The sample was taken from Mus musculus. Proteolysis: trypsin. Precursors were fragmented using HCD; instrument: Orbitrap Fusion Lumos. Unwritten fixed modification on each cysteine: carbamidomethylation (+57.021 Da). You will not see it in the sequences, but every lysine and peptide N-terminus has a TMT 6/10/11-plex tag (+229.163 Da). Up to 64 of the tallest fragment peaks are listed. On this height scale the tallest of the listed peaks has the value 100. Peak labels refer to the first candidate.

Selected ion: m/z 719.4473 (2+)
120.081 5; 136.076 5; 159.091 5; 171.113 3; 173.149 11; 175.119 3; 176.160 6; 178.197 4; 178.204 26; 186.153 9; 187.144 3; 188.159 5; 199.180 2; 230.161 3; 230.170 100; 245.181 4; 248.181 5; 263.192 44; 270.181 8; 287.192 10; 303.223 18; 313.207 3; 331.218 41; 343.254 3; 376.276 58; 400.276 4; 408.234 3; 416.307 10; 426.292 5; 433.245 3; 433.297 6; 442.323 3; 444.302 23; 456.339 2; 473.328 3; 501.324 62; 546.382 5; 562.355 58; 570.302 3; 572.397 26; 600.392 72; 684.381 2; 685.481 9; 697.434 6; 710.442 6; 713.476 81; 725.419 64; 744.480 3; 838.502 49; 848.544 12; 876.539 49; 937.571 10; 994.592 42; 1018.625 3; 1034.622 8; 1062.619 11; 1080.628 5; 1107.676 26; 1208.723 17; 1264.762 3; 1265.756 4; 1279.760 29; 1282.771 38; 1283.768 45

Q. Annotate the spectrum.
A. immonium Y (136.076); immonium W (159.091); int LG (171.113); cleaved tag (230.170); int LGV (270.181); a1 (303.223); b1 (331.218); y1 (376.276); a2 (416.307); b2-H2O (426.292); int GVLY (433.245); b2 (444.302); a3 (473.328); b3 (501.324); y2 (562.355); a4 (572.397); b4 (600.392); a5 (685.481); prec-H2O++ (710.442); b5 (713.476); y3 (725.419); y4 (838.502); a6 (848.544); b6 (876.539); y5 (937.571); y6 (994.592); a7 (1034.622); b7 (1062.619); y7 (1107.676)

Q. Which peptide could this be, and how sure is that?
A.
* TLGVLYWK: 99%